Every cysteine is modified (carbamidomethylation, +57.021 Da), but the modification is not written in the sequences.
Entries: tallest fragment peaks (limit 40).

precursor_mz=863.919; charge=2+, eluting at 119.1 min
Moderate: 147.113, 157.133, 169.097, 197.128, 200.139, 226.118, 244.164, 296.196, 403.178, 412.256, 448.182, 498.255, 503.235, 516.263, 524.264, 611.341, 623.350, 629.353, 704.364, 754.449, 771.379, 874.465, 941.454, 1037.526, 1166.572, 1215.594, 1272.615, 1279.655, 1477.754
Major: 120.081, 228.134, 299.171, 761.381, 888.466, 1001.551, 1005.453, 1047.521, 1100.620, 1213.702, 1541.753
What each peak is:
* 147.113 = y1 +K
* 244.164 = y2 +P
* 704.364 = y6
* 761.381 = y7 +G
* 874.465 = y8 +L
* 1037.526 = y9 +Y
* 1166.572 = y10 +E
* 1279.655 = y11 +L
* 448.182 = b5
* 120.081 = Imm-F
Candidate: DGFGALEYLGPYAEPK
Chance of being right: 99%
Molecular formula: C81H115N17O25 | Bond coverage: 8 of 15 | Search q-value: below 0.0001 | Measured neutral mass: 1725.823 Da
Further peaks fit a co-eluting peptide: NLAISVGVPVVPATGPLPEDM(ox)AEVAK (3+), giving b2 228.134, b3 299.171, b4 412.256, b8 754.449, y9 1005.453, y11 1215.594, y12 1272.615, y15 1541.753

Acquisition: Enzymatic digestion was performed using trypsin. MS/MS on Orbitrap Exploris 480, fragmentation by HCD.